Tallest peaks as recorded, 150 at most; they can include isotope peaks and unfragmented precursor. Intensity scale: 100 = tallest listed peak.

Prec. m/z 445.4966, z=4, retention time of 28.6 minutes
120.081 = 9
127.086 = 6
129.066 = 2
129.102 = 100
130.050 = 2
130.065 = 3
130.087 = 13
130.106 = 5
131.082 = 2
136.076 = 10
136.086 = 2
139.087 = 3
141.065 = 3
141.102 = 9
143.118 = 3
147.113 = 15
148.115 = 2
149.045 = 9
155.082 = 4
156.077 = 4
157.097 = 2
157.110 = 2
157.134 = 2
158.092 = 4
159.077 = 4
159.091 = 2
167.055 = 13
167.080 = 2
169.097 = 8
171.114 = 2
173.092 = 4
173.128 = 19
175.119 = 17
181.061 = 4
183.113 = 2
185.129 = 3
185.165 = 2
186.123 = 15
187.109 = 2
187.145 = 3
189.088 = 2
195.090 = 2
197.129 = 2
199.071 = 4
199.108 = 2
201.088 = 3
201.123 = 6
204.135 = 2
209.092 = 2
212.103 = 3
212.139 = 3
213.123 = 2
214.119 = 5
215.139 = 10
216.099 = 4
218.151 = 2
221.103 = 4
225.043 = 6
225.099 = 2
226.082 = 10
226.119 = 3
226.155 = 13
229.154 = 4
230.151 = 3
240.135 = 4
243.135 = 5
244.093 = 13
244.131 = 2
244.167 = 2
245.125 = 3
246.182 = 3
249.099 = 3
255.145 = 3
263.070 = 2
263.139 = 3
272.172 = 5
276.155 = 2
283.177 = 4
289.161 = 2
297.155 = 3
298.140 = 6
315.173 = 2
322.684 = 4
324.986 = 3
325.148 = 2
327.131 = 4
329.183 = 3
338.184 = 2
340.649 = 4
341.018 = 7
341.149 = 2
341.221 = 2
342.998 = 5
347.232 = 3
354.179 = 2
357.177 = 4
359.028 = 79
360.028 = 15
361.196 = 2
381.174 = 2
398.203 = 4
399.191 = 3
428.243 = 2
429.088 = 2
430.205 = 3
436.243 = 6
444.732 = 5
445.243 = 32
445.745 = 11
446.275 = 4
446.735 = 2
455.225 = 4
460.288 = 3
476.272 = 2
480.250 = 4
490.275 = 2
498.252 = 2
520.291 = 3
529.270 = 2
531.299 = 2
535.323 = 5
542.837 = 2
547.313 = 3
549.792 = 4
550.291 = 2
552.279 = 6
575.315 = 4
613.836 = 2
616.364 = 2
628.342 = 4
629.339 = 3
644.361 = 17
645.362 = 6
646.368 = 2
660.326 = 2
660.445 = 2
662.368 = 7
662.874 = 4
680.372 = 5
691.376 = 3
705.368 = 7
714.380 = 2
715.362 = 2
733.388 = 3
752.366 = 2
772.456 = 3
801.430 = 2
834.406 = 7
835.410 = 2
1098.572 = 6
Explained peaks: [(147.113, "y1 +K"), (246.182, "y2 +V"), (347.232, "y3 +T"), (476.272, "y4 +E"), (547.313, "y5 +A"), (644.361, "y6 +P"), (322.684, "y6²⁺"), (772.456, "y7 +K"), (1098.572, "y11"), (549.792, "y11²⁺"), (613.836, "y12²⁺ +K"), (662.368, "y13²⁺ +P"), (243.135, "b2 +IE"), (357.177, "b3 +N"), (129.102, "y1-H2O"), (130.087, "y1-NH3"), (229.154, "y2-NH3"), (361.196, "b7-NH3²⁺"), (215.139, "a2"), (329.183, "a3"), (148.115, "y1+i"), (550.291, "y11²⁺+i"), (645.362, "y6+i"), (646.368, "y6+2i"), (662.874, "y13²⁺+i")]
Proposed sequence: IENVPKGPGDKPAETVK
Estimated probability: 0.99
Elemental formula: C78H131N21O26
Observed mass: 1777.957 Da
Residues whose order the peaks leave open: I1-E2, G7-D10

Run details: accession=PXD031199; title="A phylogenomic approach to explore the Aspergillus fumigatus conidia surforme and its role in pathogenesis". The sample: material: conidial surface peptides (trypsin shaving); medium: potato dextrose agar. Protease used: trypsin. The spectra were recorded on Q Exactive HF.